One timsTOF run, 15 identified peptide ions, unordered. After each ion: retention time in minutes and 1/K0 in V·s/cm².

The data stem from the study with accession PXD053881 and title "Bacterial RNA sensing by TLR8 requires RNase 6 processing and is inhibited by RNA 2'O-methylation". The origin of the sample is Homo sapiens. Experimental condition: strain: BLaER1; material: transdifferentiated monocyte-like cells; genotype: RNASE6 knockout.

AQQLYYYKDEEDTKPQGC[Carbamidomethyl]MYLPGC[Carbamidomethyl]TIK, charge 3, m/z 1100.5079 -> 1/K0 1.124, RT 59.1 min
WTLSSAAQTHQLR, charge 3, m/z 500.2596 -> 1/K0 0.791, RT 37.7 min
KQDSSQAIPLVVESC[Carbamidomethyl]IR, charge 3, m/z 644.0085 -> 1/K0 0.933, RT 59.4 min
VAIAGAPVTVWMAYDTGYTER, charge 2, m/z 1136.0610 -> 1/K0 1.222, RT 84.7 min
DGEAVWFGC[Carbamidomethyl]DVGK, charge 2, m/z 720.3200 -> 1/K0 0.973, RT 65.5 min
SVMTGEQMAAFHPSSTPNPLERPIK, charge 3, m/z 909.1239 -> 1/K0 1.024, RT 60.9 min
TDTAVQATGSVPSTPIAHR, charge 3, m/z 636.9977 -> 1/K0 0.884, RT 33.3 min
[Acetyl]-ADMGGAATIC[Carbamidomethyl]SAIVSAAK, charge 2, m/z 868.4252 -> 1/K0 1.088, RT 77.3 min
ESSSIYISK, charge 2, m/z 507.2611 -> 1/K0 0.837, RT 17.2 min
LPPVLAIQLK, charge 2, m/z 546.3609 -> 1/K0 0.869, RT 73.1 min
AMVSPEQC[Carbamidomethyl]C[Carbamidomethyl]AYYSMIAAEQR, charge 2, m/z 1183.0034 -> 1/K0 1.241, RT 69.3 min
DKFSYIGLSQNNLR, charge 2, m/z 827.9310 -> 1/K0 1.058, RT 53.9 min
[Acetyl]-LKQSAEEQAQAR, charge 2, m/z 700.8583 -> 1/K0 0.964, RT 8.7 min
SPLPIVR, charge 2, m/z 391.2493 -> 1/K0 0.745, RT 33.1 min
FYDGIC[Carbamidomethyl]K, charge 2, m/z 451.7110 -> 1/K0 0.794, RT 24.5 min